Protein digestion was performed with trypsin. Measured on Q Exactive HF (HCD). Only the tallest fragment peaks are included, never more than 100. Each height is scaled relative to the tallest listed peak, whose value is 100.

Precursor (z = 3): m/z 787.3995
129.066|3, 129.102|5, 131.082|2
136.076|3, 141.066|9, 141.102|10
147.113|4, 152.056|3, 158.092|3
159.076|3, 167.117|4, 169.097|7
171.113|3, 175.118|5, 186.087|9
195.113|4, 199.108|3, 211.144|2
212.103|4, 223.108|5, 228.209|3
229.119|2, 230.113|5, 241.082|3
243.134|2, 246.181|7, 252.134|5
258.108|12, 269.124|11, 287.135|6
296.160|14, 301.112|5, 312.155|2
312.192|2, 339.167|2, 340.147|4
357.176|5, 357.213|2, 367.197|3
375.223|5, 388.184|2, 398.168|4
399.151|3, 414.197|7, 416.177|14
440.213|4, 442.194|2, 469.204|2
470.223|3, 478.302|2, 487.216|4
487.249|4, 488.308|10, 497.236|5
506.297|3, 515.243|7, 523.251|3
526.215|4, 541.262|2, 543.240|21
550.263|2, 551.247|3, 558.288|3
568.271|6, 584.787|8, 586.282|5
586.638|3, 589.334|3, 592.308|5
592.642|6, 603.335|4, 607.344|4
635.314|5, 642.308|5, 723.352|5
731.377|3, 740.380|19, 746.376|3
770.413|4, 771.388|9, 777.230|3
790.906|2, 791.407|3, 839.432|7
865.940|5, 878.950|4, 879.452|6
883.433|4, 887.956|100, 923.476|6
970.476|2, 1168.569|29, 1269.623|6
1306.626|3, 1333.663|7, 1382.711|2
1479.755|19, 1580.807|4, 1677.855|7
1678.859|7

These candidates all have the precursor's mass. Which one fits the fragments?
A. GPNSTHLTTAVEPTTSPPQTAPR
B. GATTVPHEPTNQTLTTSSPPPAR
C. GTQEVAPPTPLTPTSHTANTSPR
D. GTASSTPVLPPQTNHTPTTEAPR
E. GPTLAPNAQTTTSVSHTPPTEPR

C: GTQEVAPPTPLTPTSHTANTSPR.

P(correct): 99%
Matched peaks: 131.082 [a2]; 141.066 [b2-H2O]; 141.102 [int AP-CO]; 158.092 [y1-NH3]; 159.076 [b2]; 167.117 [int PP-CO]; 169.097 [int AP]; 171.113 [int VA]; 175.118 [y1]; 186.087 [int AN]; 195.113 [int PP]; 199.108 [int PT]; 211.144 [int PL]; 212.103 [int TQ-H2O]; 229.119 [int EV]; 230.113 [int TQ]; 258.108 [int QE]; 269.124 [b3-H2O]; 287.135 [b3]; 296.160 [int PPT]; 312.192 [int TPL]; 339.167 [int QEV-H2O]; 357.176 [int QEV]; 367.197 [int APPT]; 388.184 [a4]; 398.168 [b4-H2O]; 399.151 [b4-NH3]; 416.177 [b4]; 487.249 [a5]; 497.236 [b5-H2O]; 506.297 [int PPTPL]; 515.243 [b5]; 558.288 [a6]; 568.271 [b6-H2O]; 584.787 [y11²⁺]; 586.282 [b6]; 607.344 [int PPTPLT]; 635.314 [y12²⁺]; 731.377 [y14-H2O²⁺]; 740.380 [y14²⁺]; 746.376 [y7]; 790.906 [y15²⁺]; 791.407 [y15²⁺ 13C]; 839.432 [y16²⁺]; 878.950 [y17-H2O²⁺]; 879.452 [y17-NH3²⁺]; 883.433 [y8]; 887.956 [y17²⁺]; 923.476 [y18²⁺]; 970.476 [y9]; 1168.569 [y11]; 1269.623 [y12]; 1382.711 [y13]; 1479.755 [y14]; 1580.807 [y15]; 1677.855 [y16]; 1678.859 [y16 13C]